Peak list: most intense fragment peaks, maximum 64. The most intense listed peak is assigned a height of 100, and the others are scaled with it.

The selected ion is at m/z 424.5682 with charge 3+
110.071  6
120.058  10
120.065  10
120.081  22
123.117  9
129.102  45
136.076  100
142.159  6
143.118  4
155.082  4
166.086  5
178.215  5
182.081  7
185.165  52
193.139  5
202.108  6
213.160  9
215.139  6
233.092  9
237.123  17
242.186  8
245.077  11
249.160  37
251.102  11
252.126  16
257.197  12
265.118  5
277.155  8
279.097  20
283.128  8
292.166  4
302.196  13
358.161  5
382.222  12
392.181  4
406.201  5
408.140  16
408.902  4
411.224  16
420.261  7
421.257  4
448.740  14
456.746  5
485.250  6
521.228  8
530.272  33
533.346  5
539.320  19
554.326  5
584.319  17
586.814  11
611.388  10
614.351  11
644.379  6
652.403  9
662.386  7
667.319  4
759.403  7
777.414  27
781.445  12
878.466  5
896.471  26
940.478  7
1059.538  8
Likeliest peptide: VLYDEIKKYT (confidence 0.99)
Modified residues: none; Elemental formula: C60H94N12O18; Monoisotopic mass: 1270.6809 Da; Precursor mass error: +1.5 ppm; Matched intensity: 61%; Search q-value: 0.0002; Species: Homo sapiens; Precursor neutral mass: 1270.683 Da; Stretches of unproven order: none
Labelled peaks: y1 at 120.065, imm Y at 136.076, a2 at 185.165, b2 at 213.160, int IK at 242.186, int DE at 245.077, int LY-28 at 249.160, int YD-28 at 251.102, int KK at 257.197, y2-18 at 265.118, int LY at 277.155, int YD at 279.097, y2 at 283.128, int KY at 292.166, int DEI at 358.161, y6-18^2+ at 382.222, int LYD at 392.181, int YDE at 408.140, y3 at 411.224, int KKY at 420.261, y7^2+ at 448.740, int LYDE at 521.228, y8^2+ at 530.272, int IKKY at 533.346, y4 at 539.320, y9^2+ at 586.814, y5 at 652.403, y6 at 781.445, y7-18 at 878.466, y7 at 896.471, y8 at 1059.538

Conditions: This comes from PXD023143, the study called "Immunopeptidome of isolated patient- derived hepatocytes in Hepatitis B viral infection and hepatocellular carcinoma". Source species: Homo sapiens. Protease treatment was omitted before the peptides were measured. The fragmentation method was HCD, and the measurements were made on Orbitrap Fusion Lumos.